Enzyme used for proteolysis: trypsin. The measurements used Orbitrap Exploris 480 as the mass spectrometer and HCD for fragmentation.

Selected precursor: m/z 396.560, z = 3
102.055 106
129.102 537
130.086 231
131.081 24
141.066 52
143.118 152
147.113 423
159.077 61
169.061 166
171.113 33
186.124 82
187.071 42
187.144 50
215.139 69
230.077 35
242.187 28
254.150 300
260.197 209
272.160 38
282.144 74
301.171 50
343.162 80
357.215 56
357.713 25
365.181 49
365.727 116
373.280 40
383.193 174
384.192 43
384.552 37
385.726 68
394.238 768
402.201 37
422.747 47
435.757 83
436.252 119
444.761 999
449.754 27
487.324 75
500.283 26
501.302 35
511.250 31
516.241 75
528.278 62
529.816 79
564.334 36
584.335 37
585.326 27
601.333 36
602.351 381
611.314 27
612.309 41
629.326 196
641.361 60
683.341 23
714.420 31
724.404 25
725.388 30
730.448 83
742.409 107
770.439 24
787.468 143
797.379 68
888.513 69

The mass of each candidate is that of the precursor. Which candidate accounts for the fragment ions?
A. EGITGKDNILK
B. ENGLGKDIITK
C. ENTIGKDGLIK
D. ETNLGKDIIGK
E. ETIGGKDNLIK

Best fit: A

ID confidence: 0.99
Assigned peaks: 147.11 [y1] | 260.20 [y2] | 373.28 [y3] | 187.14 [y3^2] | 487.32 [y4] | 602.35 [y5] | 730.45 [y6] | 365.73 [y6^2] | 787.47 [y7] | 394.24 [y7^2] | 888.51 [y8] | 444.76 [y8^2] | 501.30 [y9^2] | 529.82 [y10^2] | 187.07 [b2] | 129.10 [y1-H2O] | 130.09 [y1-NH3] | 242.19 [y2-H2O] | 584.34 [y5-H2O] | 585.33 [y5-NH3] | 357.22 [y6-NH3^2] | 770.44 [y7-NH3] | 385.73 [y7-NH3^2] | 435.76 [y8-H2O^2] | 436.25 [y8-NH3^2] | 169.06 [b2-H2O] | 282.14 [b3-H2O] | 383.19 [b4-H2O] | 683.34 [b7-H2O] | 797.38 [b8-H2O] | 102.06 [a1] | 159.08 [a2] | 272.16 [a3] | 143.12 [internal GI-CO] | 171.11 [internal GI] | 186.12 [internal GK] | 215.14 [internal IT] | 230.08 [internal DN] | 343.16 [internal DNI] | 402.20 [internal TGKD]